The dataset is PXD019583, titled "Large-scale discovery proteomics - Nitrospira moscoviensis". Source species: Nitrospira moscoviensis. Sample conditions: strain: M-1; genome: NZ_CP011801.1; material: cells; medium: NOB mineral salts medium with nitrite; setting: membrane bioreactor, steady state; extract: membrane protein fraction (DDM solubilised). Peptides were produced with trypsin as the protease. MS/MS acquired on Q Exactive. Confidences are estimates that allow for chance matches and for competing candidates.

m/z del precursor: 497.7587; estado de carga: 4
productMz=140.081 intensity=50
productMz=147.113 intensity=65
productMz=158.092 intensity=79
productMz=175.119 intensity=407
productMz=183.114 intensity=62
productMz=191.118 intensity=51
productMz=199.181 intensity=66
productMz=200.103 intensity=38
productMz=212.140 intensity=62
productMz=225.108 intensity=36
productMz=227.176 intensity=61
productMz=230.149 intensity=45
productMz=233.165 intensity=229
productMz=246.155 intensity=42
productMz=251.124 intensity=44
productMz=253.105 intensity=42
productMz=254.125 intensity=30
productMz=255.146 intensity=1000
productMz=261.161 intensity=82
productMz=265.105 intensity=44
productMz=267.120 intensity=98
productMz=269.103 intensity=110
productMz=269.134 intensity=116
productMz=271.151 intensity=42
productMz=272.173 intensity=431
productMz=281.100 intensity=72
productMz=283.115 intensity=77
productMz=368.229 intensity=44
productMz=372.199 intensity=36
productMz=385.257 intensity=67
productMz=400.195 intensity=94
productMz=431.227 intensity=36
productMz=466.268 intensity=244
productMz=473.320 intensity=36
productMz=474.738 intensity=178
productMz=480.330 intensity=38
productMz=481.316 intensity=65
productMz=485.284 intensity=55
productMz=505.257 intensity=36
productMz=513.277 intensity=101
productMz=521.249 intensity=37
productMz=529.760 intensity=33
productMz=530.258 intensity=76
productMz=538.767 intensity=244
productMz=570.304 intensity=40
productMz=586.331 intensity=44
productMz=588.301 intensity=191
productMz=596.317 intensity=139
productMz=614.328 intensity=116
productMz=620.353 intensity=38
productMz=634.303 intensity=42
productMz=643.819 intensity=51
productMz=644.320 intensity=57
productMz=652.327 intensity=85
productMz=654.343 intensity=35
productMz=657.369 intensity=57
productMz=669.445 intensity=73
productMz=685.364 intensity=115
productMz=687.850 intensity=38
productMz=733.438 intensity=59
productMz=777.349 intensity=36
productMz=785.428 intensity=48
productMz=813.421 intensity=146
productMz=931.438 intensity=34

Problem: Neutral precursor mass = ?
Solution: Evaluating 4 × (m/z − 1.00728) gives 1987.006 Da.

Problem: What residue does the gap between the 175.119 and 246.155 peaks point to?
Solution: The spacing comes out at 71.036. That corresponds to alanine (A), residue mass 71.037.

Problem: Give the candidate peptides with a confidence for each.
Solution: NRELTAQVQSAREQMAR
Estimated confidence: 99%
Could also be: none

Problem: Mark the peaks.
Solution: 158.09 [y1-NH3], 175.12 [y1], 246.16 [y2], 254.13 [b2-NH3], 271.15 [b2], 372.20 [a3], 400.20 [b3], 431.23 [y7 2+], 474.74 [y8 2+], 485.28 [a4], 505.26 [y4], 513.28 [b4], 529.76 [y9-H2O 2+], 530.26 [y9-NH3 2+], 538.77 [y9 2+], 586.33 [a5], 588.30 [y10 2+], 596.32 [b5-H2O], 614.33 [b5], 634.30 [y5], 643.82 [y11-NH3 2+], 644.32 [y11-NH3 2+ iso1], 652.33 [y11 2+], 657.37 [a6], 685.36 [b6], 687.85 [y12 2+], 785.43 [a7], 813.42 [b7], 931.44 [y8-NH3]

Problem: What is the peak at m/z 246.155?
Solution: That peak, m/z 246.155, is y2: the last 2 residues (AR), charge 1+.

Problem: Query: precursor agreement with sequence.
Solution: By calculation the m/z is 497.7577, which means an error of +2.0 ppm.

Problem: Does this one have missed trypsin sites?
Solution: missed=2; after R2 and R12.

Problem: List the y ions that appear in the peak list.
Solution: y1, y2, y4, y5, y7, y8, y9, y10, y11 and y12.